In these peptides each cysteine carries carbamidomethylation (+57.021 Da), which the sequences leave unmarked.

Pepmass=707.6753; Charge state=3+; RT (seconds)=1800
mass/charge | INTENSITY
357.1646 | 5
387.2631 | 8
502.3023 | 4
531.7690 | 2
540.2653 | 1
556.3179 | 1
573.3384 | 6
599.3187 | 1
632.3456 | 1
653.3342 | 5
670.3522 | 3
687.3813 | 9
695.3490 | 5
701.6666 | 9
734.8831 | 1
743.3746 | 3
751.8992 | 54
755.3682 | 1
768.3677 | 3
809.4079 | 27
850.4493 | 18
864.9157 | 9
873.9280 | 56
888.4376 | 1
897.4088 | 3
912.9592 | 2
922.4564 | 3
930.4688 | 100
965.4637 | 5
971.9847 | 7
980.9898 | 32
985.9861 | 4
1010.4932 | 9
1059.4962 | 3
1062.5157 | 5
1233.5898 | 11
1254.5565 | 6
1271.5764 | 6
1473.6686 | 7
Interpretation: CTLEDLRGGGPDYNADVLR [99%]
Modified residues: only the fixed ones
Mass error: +4.0 ppm
Precursor neutral mass: 2120.004 Da
Residues the ladder does not order: D16-R19
Matched peaks:
502.3023	y4
573.3384	y5 +A
687.3813	y6 +N
850.4493	y7 +Y
965.4637	y8 +D
1062.5157	y9 +P
531.7690	y9²⁺
1233.5898	y12 +GGG
695.3490	y13²⁺ +R
751.8992	y14²⁺ +L
809.4079	y15²⁺ +D
873.9280	y16²⁺ +E
930.4688	y17²⁺ +L
980.9898	y18²⁺ +T
888.4376	b7
1059.4962	b10 +GGG
1271.5764	b12 +PD
556.3179	y5-NH3
670.3522	y6-NH3
743.3746	y14-NH3²⁺
864.9157	y16-H2O²⁺
971.9847	y18-H2O²⁺
357.1646	b3-H2O
1254.5565	b12-NH3
701.6666	precursor-H2O³⁺

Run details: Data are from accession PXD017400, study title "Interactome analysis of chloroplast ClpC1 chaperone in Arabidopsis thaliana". organism=Arabidopsis thaliana. Sample conditions: material: rosette leaf, StrepTactin affinity eluate. Peptides were generated by digestion with trypsin. Instrument used: Q Exactive.